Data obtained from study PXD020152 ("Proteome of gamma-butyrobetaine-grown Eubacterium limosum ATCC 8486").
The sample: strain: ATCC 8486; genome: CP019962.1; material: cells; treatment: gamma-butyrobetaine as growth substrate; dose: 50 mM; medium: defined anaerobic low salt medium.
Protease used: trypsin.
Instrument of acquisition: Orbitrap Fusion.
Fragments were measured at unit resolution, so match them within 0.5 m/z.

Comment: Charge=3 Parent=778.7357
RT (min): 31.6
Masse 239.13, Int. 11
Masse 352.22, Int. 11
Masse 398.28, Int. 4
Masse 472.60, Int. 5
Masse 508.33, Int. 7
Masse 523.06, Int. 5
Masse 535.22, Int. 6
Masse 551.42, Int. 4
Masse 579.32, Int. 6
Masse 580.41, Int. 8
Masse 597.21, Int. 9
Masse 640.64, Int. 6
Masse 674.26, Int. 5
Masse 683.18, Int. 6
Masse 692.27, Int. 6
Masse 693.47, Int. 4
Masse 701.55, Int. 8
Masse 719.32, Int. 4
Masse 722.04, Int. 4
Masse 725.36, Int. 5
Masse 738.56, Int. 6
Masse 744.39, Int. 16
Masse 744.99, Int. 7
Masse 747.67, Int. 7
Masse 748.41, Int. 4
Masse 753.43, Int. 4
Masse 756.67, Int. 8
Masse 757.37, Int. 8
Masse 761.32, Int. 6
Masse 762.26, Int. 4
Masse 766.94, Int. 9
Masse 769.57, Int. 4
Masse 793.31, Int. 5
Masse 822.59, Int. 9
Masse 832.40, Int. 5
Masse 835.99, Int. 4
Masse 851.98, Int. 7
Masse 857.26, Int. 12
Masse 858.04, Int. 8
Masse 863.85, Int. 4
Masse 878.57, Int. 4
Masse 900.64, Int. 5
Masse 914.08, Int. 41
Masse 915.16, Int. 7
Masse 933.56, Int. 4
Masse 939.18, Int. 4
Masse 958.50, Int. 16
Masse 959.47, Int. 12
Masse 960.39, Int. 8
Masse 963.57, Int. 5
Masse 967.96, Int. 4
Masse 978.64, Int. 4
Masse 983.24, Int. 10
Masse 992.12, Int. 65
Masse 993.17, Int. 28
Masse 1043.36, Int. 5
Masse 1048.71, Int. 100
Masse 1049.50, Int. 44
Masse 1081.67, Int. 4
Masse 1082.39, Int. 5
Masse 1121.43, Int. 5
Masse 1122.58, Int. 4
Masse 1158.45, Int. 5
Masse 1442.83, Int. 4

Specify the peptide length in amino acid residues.
A total of 21 residues.

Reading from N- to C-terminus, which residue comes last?
Arginine, symbol R.

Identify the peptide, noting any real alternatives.
  THIGVLALQGSVDEHLEC[+57.0215]LSR (confidence 0.99)

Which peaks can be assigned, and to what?
239.13 is b2; 352.22 is b3; 508.33 is b5; 535.22 is y4; 701.55 is y12++; 835.99 is b16++; 857.26 is y15++; 900.64 is b17++; 914.08 is y16++; 933.56 is b9; 963.57 is y17++; 983.24 is y18-H2O++; 992.12 is y18++; 1043.36 is y8; 1048.71 is y19++; 1158.45 is y9

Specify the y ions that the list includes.
y4, y8, y9, y12, y15, y16, y17, y18 and y19.